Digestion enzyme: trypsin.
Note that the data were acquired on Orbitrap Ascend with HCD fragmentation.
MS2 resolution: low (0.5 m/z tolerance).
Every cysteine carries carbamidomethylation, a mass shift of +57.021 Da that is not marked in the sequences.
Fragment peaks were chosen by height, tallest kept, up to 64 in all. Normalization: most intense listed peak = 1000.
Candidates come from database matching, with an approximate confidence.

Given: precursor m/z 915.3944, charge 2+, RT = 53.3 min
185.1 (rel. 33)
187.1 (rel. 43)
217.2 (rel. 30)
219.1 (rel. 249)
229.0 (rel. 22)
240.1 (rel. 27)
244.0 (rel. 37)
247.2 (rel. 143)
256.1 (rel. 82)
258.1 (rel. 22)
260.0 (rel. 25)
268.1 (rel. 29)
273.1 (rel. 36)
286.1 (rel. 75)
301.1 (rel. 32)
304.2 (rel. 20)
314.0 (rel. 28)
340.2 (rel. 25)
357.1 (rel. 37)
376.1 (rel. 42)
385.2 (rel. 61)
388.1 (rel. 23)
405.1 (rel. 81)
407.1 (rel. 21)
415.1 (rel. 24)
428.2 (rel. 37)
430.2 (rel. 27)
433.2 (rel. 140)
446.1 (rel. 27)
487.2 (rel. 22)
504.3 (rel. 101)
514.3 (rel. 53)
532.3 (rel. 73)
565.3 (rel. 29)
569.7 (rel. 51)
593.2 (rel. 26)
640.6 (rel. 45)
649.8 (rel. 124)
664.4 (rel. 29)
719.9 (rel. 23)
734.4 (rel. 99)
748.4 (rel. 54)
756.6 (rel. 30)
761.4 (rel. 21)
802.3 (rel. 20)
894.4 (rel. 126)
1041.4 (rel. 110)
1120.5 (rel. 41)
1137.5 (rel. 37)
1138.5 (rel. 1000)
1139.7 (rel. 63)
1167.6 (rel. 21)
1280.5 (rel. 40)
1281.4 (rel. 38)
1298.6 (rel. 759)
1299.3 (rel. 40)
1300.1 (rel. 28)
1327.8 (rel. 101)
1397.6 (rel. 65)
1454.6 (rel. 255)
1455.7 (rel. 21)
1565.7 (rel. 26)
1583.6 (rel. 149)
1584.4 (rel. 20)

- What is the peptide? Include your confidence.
  FVEGVCPFCGYEEAR(+10.01) (confidence 99%)

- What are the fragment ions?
    185.1 y1
  256.1 y2
  385.2 y3
  734.4 y6
  894.4 y7
  1041.4 y8
  1138.5 y9
  569.7 y9^2
  1298.6 y10
  649.8 y10^2
  1397.6 y11
  1454.6 y12
  1583.6 y13
  247.2 b2
  376.1 b3
  433.2 b4
  532.3 b5
  1120.5 y9-18
  1280.5 y10-18
  1565.7 y13-18
  415.1 b4-18
  219.1 a2
  405.1 a4
  504.3 a5
  664.4 a6
  761.4 a7
  1139.7 y9 iso1
  1455.7 y12 iso1
  1584.4 y13 iso1

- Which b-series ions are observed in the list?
  b2, b3, b4 and b5.